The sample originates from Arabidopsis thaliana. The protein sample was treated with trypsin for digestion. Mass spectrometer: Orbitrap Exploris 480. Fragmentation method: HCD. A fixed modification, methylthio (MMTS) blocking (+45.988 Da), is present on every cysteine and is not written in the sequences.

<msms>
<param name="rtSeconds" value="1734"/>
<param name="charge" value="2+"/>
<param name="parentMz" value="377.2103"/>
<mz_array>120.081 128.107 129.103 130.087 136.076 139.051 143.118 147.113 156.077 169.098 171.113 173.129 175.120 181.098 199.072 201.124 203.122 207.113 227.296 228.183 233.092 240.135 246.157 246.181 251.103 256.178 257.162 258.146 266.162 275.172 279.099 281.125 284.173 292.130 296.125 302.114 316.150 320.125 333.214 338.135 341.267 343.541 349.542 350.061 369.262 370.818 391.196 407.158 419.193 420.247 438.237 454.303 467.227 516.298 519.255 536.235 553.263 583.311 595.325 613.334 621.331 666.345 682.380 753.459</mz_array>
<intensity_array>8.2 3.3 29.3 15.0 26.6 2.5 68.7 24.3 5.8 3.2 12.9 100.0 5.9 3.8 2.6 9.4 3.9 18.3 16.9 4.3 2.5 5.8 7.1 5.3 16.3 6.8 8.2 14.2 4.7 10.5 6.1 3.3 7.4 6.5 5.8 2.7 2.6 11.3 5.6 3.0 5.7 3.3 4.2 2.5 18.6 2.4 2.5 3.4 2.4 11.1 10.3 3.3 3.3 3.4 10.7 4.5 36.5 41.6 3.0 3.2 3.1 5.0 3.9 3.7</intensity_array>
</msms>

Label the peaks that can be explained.
m/z 147.113: y1 +K
m/z 246.181: y2 +V
m/z 333.214: y3 +S
m/z 420.247: y4 +S
m/z 583.311: y5 +Y
m/z 682.380: y6 +V
m/z 171.113: b2 +AV
m/z 129.103: y1-H2O
m/z 130.087: y1-NH3
m/z 143.118: a2
m/z 320.125: int YSS-H2O
m/z 338.135: int YSS
m/z 136.076: immonium Y

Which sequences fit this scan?
- AVYSSVK 99%

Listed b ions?
b2.

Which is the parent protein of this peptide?
Polyadenylate-binding protein RBP45C (RBP45C, Q93W34), residues 195 to 201 (not unique: other genes encoding it, 2).

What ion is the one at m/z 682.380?
Peak m/z 682.380 -> y6: the last 6 residues (VYSSVK), charge 1+.